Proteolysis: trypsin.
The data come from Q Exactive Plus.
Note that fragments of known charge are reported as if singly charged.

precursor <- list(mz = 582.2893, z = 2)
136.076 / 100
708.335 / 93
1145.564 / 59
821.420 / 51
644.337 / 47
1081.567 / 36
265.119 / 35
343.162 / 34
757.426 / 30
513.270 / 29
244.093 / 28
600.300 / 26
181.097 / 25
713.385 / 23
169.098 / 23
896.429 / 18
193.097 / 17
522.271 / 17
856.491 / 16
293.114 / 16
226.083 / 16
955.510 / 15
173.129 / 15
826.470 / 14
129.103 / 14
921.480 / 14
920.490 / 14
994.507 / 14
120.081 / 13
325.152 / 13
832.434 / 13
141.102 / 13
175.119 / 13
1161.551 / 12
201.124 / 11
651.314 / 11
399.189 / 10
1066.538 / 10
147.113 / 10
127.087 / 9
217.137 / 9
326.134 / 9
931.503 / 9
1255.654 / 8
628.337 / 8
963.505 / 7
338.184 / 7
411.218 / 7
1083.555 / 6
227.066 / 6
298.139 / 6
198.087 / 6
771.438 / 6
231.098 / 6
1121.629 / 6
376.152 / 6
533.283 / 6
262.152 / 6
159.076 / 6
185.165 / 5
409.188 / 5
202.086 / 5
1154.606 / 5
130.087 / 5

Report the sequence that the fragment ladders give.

Neutral precursor mass: 1162.564 Da, from m/z 582.2893 at charge 2+.

y series, C-terminal end first, starting from the mass of water plus a proton (19.018):
y1 175.119: +156.101 = R
y2 262.152: +87.033 = S
y3 409.188: +147.036 = M(+15.99)
y4 522.271: +113.083 = L/I
y5 651.314: +129.043 = E
y6 708.335: +57.021 = G
y7 821.420: +113.085 = L/I
y8 920.490: +99.070 = V
Step from the last y ion to MH+: 243.08 = perhaps D + Q, or E + N, or G + W (order unknown)

From a start of one proton (1.007), the b ions read from the N-terminal end:
b2 244.093: +243.086 = perhaps D + Q, or E + N, or G + W (order unknown)
b3 343.162: +99.069 = V
b5 513.270: +170.108 = perhaps A + V, or G + L/I (order unknown)

From these steps alone: [243.086 Da]VLGELM[+15.9949]SR. L = Leu or Ile.

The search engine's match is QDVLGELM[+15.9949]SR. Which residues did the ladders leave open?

243.086: QD, 243.086 by calculation
The whole peptide comes to 1162.565 Da, against 1162.564 measured.

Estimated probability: 99%
Fragment assignments: y1 (175.119); y2 (262.152); y3 (409.188); y4 (522.271); y5 (651.314); y6 (708.335); y7 (821.420); y7++ (411.218); y8 (920.490); b2 (244.093); b3 (343.162); b5 (513.270); y6-CH4SO (644.337); y7-CH4SO (757.426); y8-CH4SO (856.491); b2-H2O (226.083); b2-NH3 (227.066); b3-H2O (325.152); b3-NH3 (326.134)